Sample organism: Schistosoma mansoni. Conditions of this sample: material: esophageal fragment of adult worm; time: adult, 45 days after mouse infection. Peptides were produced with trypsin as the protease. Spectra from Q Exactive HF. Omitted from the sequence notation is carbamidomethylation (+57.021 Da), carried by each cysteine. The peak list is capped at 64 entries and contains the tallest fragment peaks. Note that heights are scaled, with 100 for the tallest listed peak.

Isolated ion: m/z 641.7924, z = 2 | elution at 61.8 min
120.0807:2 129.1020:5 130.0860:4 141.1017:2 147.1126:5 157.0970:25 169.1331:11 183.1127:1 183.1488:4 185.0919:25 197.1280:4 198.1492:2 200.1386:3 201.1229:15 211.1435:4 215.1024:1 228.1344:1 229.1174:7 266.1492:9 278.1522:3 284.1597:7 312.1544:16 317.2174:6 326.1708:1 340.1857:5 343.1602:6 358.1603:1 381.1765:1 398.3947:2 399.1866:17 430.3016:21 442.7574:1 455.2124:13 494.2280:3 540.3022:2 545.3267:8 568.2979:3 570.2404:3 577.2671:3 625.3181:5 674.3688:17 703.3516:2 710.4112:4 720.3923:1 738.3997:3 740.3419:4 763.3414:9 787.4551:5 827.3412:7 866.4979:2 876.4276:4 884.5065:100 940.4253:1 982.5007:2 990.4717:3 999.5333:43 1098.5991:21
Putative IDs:
- DLNIWM[Oxidation]TDMK [good, 90%]
Calculated monoisotopic mass: 1281.5733 Da; Mass error: -2.4 ppm; Matched intensity: 15%; Bonds covered: 6 of 9; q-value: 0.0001; Protein's organism: Schistosoma mansoni; Measured neutral mass: 1281.570 Da
What each peak is:
120.0807 2 ?
129.1020 5 y1-H2O+
130.0860 4 y1-NH3+
141.1017 2 ?
147.1126 5 y1+
157.0970 25 ?
169.1331 11 ?
183.1127 1 ?
183.1488 4 ?
185.0919 25 ?
197.1280 4 ?
198.1492 2 ?
200.1386 3 ?
201.1229 15 a2+
211.1435 4 ?
215.1024 1 ?
228.1344 1 ?
229.1174 7 b2+
266.1492 9 ?
278.1522 3 y2+
284.1597 7 ?
312.1544 16 ?
317.2174 6 ?
326.1708 1 ?
340.1857 5 ?
343.1602 6 b3+
358.1603 1 ?
381.1765 1 ?
398.3947 2 ?
399.1866 17 ?
430.3016 21 ?
442.7574 1 ?
455.2124 13 ?
494.2280 3 y4+
540.3022 2 ?
545.3267 8 ?
568.2979 3 ?
570.2404 3 ?
577.2671 3 y5-CH4SO+
625.3181 5 ?
674.3688 17 ?
703.3516 2 ?
710.4112 4 ?
720.3923 1 ?
738.3997 3 ?
740.3419 4 ?
763.3414 9 y6-CH4SO+
787.4551 5 ?
827.3412 7 y6+
866.4979 2 ?
876.4276 4 y7-CH4SO+
884.5065 100 ?
940.4253 1 y7+
982.5007 2 ?
990.4717 3 y8-CH4SO+
999.5333 43 ?
1098.5991 21 ?
Looks chimeric with: SPVDPIEDLGLK/2 at m/z 641.85, with b2+ 185.0919, b3+ 284.1597, y3+ 317.2174, b4+ 399.1866, y4+ 430.3016, y5+ 545.3267, y6+ 674.3688, y7+ 787.4551, y8+ 884.5065, y9+ 999.5333, y10+ 1098.5991